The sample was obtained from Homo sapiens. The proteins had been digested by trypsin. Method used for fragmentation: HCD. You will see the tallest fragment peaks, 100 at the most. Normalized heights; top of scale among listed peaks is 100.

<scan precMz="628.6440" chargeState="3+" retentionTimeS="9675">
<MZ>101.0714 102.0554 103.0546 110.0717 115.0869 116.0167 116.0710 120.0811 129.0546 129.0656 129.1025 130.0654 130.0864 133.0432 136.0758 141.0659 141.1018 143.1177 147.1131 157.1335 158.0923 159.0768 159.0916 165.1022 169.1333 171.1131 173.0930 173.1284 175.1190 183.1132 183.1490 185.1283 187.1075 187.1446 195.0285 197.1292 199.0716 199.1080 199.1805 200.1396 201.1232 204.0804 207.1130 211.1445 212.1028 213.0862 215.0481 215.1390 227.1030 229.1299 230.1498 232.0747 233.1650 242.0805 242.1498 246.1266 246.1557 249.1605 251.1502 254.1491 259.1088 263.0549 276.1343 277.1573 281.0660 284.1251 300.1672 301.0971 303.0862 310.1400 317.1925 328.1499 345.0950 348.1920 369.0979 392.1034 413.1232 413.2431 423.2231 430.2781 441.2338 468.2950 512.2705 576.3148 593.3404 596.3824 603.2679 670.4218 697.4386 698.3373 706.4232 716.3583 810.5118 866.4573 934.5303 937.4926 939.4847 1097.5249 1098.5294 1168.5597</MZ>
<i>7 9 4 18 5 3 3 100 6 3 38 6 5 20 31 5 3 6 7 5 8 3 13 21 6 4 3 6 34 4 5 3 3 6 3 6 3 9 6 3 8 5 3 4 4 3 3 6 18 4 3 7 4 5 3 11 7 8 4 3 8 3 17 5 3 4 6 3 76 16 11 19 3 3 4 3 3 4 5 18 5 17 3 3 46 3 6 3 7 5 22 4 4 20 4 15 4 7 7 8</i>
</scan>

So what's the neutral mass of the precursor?
1882.910 Da [(m/z − 1.00728) × 3].

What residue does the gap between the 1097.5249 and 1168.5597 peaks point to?
They sit 71.0348 apart, and that matches alanine (A) (residue mass 71.0371).

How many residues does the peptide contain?
Length: 16 residues.

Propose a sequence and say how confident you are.
FQPETIAC[Carbamidomethyl]AC[Carbamidomethyl]IYLAAR
Posterior probability: 0.99

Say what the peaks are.
175.12 [y1] | 246.16 [y2] | 317.19 [y3] | 430.28 [y4] | 593.34 [y5] | 706.42 [y6] | 866.46 [y7] | 937.49 [y8] | 1097.52 [y9] | 1168.56 [y10] | 276.13 [b2] | 716.36 [b6] | 158.09 [y1-NH3] | 229.13 [y2-NH3] | 300.17 [y3-NH3] | 576.31 [y5-NH3] | 259.11 [b2-NH3] | 157.13 [int(IA-CO)] | 185.13 [int(IA)] | 187.14 [int(TI-CO)] | 197.13 [int(TI-H2O)] | 199.11 [int(PE-CO)] | 204.08 [int(AC[Carbamidomethyl]-CO)] | 215.14 [int(TI)] | 227.10 [int(PE)] | 232.07 [int(AC[Carbamidomethyl])] | 310.14 [int(PET-H2O)] | 328.15 [int(PET)] | 348.19 [int(YLA)] | 392.10 [int(C[Carbamidomethyl]AC[Carbamidomethyl])] | 441.23 [int(PETI)] | 512.27 [int(PETIA)] | 101.07 [imm. Q] | 102.06 [imm. E] | 120.08 [imm. F] | 133.04 [imm. C(cam)] | 136.08 [imm. Y] | 1098.53 [y9+i]

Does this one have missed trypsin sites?
The peptide contains none.